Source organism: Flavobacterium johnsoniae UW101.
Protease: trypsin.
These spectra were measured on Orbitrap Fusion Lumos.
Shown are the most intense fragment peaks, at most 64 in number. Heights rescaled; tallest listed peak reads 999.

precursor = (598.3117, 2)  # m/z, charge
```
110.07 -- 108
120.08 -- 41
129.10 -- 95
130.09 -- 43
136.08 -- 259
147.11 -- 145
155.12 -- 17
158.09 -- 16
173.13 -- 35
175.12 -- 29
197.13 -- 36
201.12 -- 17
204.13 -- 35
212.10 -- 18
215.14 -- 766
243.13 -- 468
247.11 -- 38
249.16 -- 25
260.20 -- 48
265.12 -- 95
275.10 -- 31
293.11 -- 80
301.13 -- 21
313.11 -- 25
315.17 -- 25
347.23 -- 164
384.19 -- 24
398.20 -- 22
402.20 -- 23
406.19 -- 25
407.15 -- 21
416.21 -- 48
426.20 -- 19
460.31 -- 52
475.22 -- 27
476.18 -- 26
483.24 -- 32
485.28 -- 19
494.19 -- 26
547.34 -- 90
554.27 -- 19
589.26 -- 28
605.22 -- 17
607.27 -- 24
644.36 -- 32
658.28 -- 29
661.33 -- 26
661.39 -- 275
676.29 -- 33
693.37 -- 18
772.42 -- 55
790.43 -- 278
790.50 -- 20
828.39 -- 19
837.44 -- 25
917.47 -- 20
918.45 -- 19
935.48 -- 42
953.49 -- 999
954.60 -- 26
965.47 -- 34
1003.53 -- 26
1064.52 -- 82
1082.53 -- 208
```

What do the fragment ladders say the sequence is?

Converting the precursor at m/z 598.3117 (2+) to neutral mass gives 1194.609 Da.

y series, read from the C-terminus, starting from water plus a proton (19.018):
y1 147.11: +128.09 = K
y2 260.20: +113.09 = L/I
y3 347.23: +87.03 = S
y4 460.31: +113.08 = L/I
y5 547.34: +87.03 = S
y6 661.39: +114.05 = N
y7 790.43: +129.04 = E
y8 953.49: +163.06 = Y
y9 1082.53: +129.04 = E
Delta (MH+ - last y): 113.09 = L/I

b ions read from the N-terminal end; the starting point is a proton (1.007):
b2 243.13: +242.12 = a gap (could be E + L/I, or K + N, in either order)
b3 406.19: +163.06 = Y

Spectrum assigned to LEYENSLSLK (calc. 1194.613 Da). Note that the steps do not separate L from I.

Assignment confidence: firm, 99%
Fragment annotation: y1 = 147.11, y2 = 260.20, y3 = 347.23, y4 = 460.31, y5 = 547.34, y6 = 661.39, y7 = 790.43, y8 = 953.49, y9 = 1082.53, b2 = 243.13, b3 = 406.19, y1-H2O = 129.10, y1-NH3 = 130.09, y6-NH3 = 644.36, y7-H2O = 772.42, y8-H2O = 935.48, y9-H2O = 1064.52, a2 = 215.14, internal SL-CO = 173.13, internal SL = 201.12, internal EY-CO = 265.12, internal EY-H2O = 275.10, internal EY = 293.11, internal NSL = 315.17, internal NSLS = 402.20, internal YEN = 407.15, internal YENS = 494.19, imm. Y = 136.08